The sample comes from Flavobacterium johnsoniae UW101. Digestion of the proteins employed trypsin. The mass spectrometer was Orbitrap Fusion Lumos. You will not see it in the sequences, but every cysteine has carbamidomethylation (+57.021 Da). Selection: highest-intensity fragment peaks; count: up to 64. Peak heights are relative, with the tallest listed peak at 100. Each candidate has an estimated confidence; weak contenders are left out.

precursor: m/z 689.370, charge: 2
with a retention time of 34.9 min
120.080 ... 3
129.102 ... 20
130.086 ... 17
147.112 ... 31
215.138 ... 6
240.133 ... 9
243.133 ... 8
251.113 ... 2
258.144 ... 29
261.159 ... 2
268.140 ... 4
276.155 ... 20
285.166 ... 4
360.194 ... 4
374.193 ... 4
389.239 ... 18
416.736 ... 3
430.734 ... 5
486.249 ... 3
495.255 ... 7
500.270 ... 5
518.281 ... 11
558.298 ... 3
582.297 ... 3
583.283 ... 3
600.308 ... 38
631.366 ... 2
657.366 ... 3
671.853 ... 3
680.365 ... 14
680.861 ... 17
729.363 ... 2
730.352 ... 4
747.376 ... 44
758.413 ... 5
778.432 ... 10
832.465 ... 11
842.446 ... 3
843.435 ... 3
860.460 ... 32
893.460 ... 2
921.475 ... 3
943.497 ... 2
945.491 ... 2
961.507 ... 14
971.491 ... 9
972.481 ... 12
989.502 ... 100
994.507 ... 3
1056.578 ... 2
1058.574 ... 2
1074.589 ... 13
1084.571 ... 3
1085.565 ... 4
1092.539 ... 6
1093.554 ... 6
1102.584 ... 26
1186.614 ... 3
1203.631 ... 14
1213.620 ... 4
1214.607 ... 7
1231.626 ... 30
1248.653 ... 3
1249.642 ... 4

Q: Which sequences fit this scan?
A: QRVTDFIELEK
Confidence: 0.99

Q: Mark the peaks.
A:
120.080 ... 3 immonium F
129.102 ... 20 y1-H2O
130.086 ... 17 y1-NH3
147.112 ... 31 y1
215.138 ... 6 int. IE-CO
240.133 ... 9 ?
243.133 ... 8 int. IE
251.113 ... 2 ?
258.144 ... 29 y2-H2O
261.159 ... 2 int. FI
268.140 ... 4 b2-NH3
276.155 ... 20 y2
285.166 ... 4 b2
360.194 ... 4 ?
374.193 ... 4 b6 2+
389.239 ... 18 y3
416.736 ... 3 ?
430.734 ... 5 b7 2+
486.249 ... 3 b8-H2O 2+
495.255 ... 7 b8 2+
500.270 ... 5 y4-H2O
518.281 ... 11 y4
558.298 ... 3 ?
582.297 ... 3 b5-H2O
583.283 ... 3 b5-NH3
600.308 ... 38 b5
631.366 ... 2 y5
657.366 ... 3 ?
671.853 ... 3 ?
680.365 ... 14 p-H2O 2+
680.861 ... 17 p-NH3 2+
729.363 ... 2 b6-H2O
730.352 ... 4 b6-NH3
747.376 ... 44 b6
758.413 ... 5 ?
778.432 ... 10 y6
832.465 ... 11 a7
842.446 ... 3 b7-H2O
843.435 ... 3 b7-NH3
860.460 ... 32 b7
893.460 ... 2 y7
921.475 ... 3 ?
943.497 ... 2 ?
945.491 ... 2 ?
961.507 ... 14 a8
971.491 ... 9 b8-H2O
972.481 ... 12 b8-NH3
989.502 ... 100 b8
994.507 ... 3 y8
1056.578 ... 2 ?
1058.574 ... 2 ?
1074.589 ... 13 a9
1084.571 ... 3 b9-H2O
1085.565 ... 4 b9-NH3
1092.539 ... 6 ?
1093.554 ... 6 ?
1102.584 ... 26 b9
1186.614 ... 3 ?
1203.631 ... 14 a10
1213.620 ... 4 b10-H2O
1214.607 ... 7 b10-NH3
1231.626 ... 30 b10
1248.653 ... 3 ?
1249.642 ... 4 ?
Looks chimeric with: LGIGNYTVSQAPR, 2+, precursor 688.37. Ions: y5 = 558.298; y6 = 657.366; y7 = 758.413; y8 = 921.475; y10 = 1092.539